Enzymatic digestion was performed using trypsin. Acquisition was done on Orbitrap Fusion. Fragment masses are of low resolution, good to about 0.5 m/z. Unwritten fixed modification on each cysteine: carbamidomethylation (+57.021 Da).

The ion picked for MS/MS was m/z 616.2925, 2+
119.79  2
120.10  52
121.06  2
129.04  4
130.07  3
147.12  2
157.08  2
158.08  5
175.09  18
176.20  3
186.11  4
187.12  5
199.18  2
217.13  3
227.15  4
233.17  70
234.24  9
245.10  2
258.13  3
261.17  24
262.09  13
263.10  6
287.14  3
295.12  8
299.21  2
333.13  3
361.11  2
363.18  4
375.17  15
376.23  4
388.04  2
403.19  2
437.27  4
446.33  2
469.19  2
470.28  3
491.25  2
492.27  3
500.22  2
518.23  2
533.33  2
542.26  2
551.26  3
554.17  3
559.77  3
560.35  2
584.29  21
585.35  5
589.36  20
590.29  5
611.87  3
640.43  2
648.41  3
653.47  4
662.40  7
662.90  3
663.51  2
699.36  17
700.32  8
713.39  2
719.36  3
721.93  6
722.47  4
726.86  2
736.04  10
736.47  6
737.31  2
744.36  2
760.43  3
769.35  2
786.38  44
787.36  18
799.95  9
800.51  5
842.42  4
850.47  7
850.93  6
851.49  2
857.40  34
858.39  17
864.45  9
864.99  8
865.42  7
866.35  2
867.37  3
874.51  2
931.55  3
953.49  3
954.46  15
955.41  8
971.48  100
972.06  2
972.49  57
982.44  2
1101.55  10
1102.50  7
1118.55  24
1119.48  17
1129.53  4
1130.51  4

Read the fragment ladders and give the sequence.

Given a precursor m/z of 616.2925 and a charge of 2+, the neutral mass equals 1230.570 Da.

In the y series, reading runs from the C-terminus and begins at water plus a proton (19.018):
y1 175.09: +156.07 = R
y3 437.27: +262.18 = a gap that could be D + F, or D + M(+15.99), or M + M, or V + Y
y4 584.29: +147.02 = F
y5 699.36: +115.07 = D
y6 786.38: +87.02 = S
y7 857.40: +71.02 = A
y8 971.48: +114.08 = N
y9 1118.55: +147.07 = F
Subtract the last y ion from the whole peptide (MH+): 113.03 = L/I

Reading the b ions from the N-terminus, with a proton (1.007) as the start:
b2 261.17: +260.16 = a gap that could be E + M, or F + L/I, or L/I + M(+15.99), or P + Y
b3 375.17: +114.00 = N
b4 446.33: +71.16 = A
b5 533.33: +87.00 = S
b6 648.41: +115.08 = D

Result: LFNASDF{262.18}R, incomplete where a mass is shown. L = Leu or Ile.

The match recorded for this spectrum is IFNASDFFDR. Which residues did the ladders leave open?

FD weighs 262.095, for the gap of 262.18.
The whole peptide comes to 1230.567 Da, against 1230.570 measured.

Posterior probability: 99%
Peak annotations: imm F at 120.10; y1-H2O+ at 157.08; y1-NH3+ at 158.08; y1+ at 175.09; a2+ at 233.17; b2+ at 261.17; b3+ at 375.17; b3+ 13C at 376.23; y3+ at 437.27; b4+ at 446.33; b5+ at 533.33; y4+ at 584.29; y4+ 13C at 585.35; b6+ at 648.41; y5+ at 699.36; y5+ 13C at 700.32; y6-NH3+ at 769.35; y6+ at 786.38; y6+ 13C at 787.36; y7+ at 857.40; y7+ 13C at 858.39; y8-H2O+ at 953.49; y8-NH3+ at 954.46; y8-NH3+ 13C at 955.41; y8+ at 971.48; y9-NH3+ at 1101.55; y9-NH3+ 13C at 1102.50; y9+ at 1118.55; y9+ 13C at 1119.48